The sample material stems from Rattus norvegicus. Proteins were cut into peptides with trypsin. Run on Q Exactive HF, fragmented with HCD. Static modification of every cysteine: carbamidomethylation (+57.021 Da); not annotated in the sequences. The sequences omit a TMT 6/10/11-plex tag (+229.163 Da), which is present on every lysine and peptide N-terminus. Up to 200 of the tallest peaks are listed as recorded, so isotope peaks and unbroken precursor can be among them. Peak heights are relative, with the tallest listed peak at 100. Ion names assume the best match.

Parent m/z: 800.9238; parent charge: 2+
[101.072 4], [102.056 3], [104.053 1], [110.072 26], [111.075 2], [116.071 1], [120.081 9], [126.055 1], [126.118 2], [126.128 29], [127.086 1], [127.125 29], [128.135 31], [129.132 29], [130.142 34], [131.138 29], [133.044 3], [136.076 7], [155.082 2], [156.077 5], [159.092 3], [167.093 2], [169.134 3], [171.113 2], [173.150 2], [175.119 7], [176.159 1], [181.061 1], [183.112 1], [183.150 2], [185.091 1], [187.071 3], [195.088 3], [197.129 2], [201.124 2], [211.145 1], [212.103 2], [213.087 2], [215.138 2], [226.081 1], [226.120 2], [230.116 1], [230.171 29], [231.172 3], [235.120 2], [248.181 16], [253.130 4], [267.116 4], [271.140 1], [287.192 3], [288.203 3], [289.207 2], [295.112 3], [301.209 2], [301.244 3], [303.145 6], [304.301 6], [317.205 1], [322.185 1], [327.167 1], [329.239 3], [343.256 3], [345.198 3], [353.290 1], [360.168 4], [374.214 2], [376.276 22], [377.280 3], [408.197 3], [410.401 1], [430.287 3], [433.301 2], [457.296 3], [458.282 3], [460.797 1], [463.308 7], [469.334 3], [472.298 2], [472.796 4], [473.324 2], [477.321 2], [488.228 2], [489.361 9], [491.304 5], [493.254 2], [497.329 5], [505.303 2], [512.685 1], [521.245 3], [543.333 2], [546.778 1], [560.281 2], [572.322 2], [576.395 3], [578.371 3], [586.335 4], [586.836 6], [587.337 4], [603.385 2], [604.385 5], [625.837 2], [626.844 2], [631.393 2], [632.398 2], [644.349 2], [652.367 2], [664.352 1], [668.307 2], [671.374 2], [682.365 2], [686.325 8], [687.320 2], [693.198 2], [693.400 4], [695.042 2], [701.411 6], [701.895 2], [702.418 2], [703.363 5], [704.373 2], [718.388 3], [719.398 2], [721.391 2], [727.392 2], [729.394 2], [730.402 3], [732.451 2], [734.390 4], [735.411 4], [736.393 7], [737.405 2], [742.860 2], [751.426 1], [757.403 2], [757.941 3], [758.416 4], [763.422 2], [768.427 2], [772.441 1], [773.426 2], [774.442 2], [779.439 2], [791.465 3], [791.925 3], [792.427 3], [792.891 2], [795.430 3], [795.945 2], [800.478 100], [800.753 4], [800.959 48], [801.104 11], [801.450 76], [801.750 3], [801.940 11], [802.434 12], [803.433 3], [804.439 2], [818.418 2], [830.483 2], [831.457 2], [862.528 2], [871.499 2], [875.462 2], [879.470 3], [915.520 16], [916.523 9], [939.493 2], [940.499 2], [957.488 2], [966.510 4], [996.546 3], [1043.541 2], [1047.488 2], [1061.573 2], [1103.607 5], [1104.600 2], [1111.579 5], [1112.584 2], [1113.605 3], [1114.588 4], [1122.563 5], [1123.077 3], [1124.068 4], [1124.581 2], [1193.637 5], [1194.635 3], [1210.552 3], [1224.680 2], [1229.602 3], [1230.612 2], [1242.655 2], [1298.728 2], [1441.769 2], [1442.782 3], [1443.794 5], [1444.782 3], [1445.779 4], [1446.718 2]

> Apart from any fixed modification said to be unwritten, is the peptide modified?
The answer is no.

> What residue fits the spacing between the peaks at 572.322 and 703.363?
Peak-to-peak difference 131.041; matches methionine (M), residue mass 131.040.

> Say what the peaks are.
y2 +HF = 303.145, y3 +G = 360.168, y4 +Q = 488.228, y6 +PT = 686.325, b1 +V = 329.239, b2 +E = 458.282, b3 +N = 572.322, b4 +M = 703.363, b6 +VI = 915.520, b8 +PT = 1113.605, b11^2 +QGH = 718.388, y6-18 = 668.307, a1 = 301.244, a2 = 430.287, precursor-18^2 = 791.925, int(PTQ) = 327.167, int(PTQGH) = 521.245, Q immonium = 101.072, E immonium = 102.056, M immonium = 104.053, H immonium = 110.072, F immonium = 120.081, whole tag = 230.171, reporter = 126.118, reporter = 126.128, reporter = 127.125, reporter = 128.135, reporter = 129.132, reporter = 130.142, reporter = 131.138, H immonium isotope = 111.075, whole tag isotope = 231.172, b4 isotope = 704.373, precursor-18^2 isotope = 792.427, b6 isotope = 916.523

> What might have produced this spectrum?
VENMVIPTQGHF
Reliability: high

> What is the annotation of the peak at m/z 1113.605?
The peak at m/z 1113.605 comes from b8, that is, the first 8 residues (VENMVIPT), charge 1+.

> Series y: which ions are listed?
y2, y3, y4 and y6.